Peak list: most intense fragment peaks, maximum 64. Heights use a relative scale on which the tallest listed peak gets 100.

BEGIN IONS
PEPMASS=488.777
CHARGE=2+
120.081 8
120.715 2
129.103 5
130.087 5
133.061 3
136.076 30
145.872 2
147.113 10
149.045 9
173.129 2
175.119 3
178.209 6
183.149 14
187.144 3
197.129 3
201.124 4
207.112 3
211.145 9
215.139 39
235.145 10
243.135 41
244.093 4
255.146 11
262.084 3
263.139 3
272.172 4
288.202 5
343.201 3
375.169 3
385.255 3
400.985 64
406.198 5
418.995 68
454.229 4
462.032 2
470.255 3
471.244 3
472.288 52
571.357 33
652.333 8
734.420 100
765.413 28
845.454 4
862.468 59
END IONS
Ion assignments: 175.119 (y1) | 272.172 (y2) | 385.255 (y3) | 472.288 (y4) | 571.357 (y5) | 734.420 (y6) | 243.135 (b2) | 406.198 (b3) | 255.146 (y2-NH3) | 845.454 (y7-H2O) | 215.139 (a2) | 173.129 (int(SL-CO)) | 183.149 (int(LP-CO)) | 201.124 (int(SL)) | 211.145 (int(LP)) | 235.145 (int(YV-CO)) | 263.139 (int(YV)) | 136.076 (immonium Y)
Peptide: LEYVSLPR, 0.99
Backbone bonds with an ion: 6 of 7
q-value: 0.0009
Order taken from the database: L1-E2

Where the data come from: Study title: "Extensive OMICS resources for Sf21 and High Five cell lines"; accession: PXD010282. Species in the dataset: Spodoptera frugiperda and Trichoplusia ni. Experimental condition: strain: High Five; material: cells; extract: tryptic peptides, high pH reversed-phase prefractionated; method: MaxQuant Andromeda peak list, HCD FTMS. The proteins underwent trypsin digestion. These are deconvoluted peaks, so an ion of higher charge, the precursor included, can appear at its 1+ m/z.